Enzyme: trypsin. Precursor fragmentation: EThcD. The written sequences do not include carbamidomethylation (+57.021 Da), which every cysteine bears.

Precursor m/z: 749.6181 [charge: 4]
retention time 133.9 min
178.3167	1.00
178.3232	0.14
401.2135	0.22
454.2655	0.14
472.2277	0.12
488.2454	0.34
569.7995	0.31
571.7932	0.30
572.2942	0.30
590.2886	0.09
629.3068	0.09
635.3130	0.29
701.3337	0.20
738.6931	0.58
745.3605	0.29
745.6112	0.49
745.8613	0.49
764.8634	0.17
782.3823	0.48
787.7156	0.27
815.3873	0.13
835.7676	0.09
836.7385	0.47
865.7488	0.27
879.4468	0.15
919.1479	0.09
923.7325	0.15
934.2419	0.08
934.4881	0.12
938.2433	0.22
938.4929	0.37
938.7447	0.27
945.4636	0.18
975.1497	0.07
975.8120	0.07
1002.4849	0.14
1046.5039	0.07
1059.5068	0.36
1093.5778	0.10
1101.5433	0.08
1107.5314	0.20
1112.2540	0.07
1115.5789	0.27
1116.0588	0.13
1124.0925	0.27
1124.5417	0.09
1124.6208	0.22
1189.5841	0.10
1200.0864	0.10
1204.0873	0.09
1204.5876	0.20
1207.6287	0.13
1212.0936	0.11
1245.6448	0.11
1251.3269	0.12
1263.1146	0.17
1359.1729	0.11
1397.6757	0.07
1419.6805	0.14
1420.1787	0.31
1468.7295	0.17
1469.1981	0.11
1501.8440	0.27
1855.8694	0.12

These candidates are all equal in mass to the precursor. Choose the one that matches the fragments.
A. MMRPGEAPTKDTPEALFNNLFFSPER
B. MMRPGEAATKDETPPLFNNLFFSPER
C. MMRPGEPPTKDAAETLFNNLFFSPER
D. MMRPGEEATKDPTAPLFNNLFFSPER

C
Looking at matched b, y, c and z ions, we get 23 for A, 23 for B, 27 for C and 23 for D.

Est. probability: 99%
Peak annotations: 401.2135 y3, 472.2277 z4, 488.2454 y4, 571.7932 c10 2+, 572.2942 c10 2+ iso1, 590.2886 c5, 629.3068 c11 2+, 635.3130 y5, 738.6931 b20 3+, 745.3605 precursor-NH3 4+, 745.6112 precursor-NH3 4+ iso1, 745.8613 precursor-NH3 4+ iso2, 764.8634 c14 2+, 782.3823 y6, 787.7156 b21 3+, 815.3873 c15 2+, 836.7385 b22 3+, 865.7488 b23 3+, 879.4468 z7, 945.4636 c17 2+, 1002.4849 c18 2+, 1059.5068 c19 2+, 1107.5314 z9, 1116.0588 c20 2+, 1189.5841 c21 2+, 1204.0873 z21 2+, 1204.5876 z21 2+ iso1, 1212.0936 y21 2+, 1263.1146 c22 2+, 1359.1729 z24 2+, 1419.6805 c25 2+, 1420.1787 c25 2+ iso1, 1468.7295 z12, 1855.8694 b17-NH3